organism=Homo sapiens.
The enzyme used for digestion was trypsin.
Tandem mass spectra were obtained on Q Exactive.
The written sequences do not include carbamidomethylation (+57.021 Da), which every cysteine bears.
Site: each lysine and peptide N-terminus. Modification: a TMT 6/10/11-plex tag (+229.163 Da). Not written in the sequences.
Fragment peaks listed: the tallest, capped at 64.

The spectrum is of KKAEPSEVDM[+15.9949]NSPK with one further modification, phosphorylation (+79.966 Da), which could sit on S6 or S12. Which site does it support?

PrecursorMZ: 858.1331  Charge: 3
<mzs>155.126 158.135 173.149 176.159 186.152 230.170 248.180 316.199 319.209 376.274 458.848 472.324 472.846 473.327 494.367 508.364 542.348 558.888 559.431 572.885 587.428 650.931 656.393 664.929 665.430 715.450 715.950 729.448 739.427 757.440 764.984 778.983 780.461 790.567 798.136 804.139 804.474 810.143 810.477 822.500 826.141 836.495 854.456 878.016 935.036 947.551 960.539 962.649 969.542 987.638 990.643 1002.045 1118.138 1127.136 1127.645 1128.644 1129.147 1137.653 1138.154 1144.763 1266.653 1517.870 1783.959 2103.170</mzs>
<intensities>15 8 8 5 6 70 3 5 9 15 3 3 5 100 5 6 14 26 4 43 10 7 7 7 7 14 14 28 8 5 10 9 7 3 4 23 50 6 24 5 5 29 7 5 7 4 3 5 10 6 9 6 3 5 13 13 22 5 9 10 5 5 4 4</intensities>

The modification is located at S12, i.e. KKAEPSEVDM[+15.9949]NS[+79.9663]PK. On the basis of b7^2+ at 729.448, b8^2+ at 778.983 and b9^2+ at 836.495, the site that fits is S12, not S6.

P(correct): 0.99
Labelled peaks: y1 +K at 376.274; y2 +P at 473.327; b1 +K at 587.428; b2^2+ +K at 472.846; b3^2+ +A at 508.364; b4 +E at 1144.763; b4^2+ at 572.885; b6^2+ +PS at 664.929; b7^2+ +E at 729.448; b8^2+ +V at 778.983; b9^2+ +D at 836.495; y3-H3PO4 at 542.348; y4-H3PO4 at 656.393; a1 at 559.431; tag ion at 230.170; b6^2+ M+1 at 665.430